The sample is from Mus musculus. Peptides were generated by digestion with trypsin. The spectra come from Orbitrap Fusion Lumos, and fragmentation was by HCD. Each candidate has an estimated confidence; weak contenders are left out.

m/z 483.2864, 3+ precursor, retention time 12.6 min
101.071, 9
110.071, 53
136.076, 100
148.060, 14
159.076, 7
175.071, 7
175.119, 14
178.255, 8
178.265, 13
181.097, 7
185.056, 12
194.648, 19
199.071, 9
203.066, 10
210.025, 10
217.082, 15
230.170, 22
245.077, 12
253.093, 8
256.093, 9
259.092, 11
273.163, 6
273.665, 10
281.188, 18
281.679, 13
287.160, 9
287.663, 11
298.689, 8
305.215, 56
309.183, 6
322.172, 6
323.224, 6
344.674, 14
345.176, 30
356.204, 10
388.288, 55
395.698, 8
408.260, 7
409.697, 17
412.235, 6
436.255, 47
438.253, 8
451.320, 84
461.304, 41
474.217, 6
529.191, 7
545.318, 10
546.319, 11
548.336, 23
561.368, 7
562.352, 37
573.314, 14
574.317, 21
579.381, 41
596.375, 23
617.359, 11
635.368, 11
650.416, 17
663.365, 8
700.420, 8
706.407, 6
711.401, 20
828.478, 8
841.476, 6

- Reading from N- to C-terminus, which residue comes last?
  K, that is, lysine.

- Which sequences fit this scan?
  YK(+304.21)DSAQK(+304.21)
Match probability: 0.90

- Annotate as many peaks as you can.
  101.071: imm(Q), 136.076: imm(Y), 281.679: y2-NH3++, 298.689: b2++, 305.215: whole tag, 356.204: b3++, 451.320: y1, 561.368: y2-H2O, 562.352: y2-NH3, 579.381: y2, 596.375: b2, 617.359: K(+304.21)DS-H2O internal, 635.368: K(+304.21)DS internal, 650.416: y3, 706.407: K(+304.21)DSA internal, 711.401: b3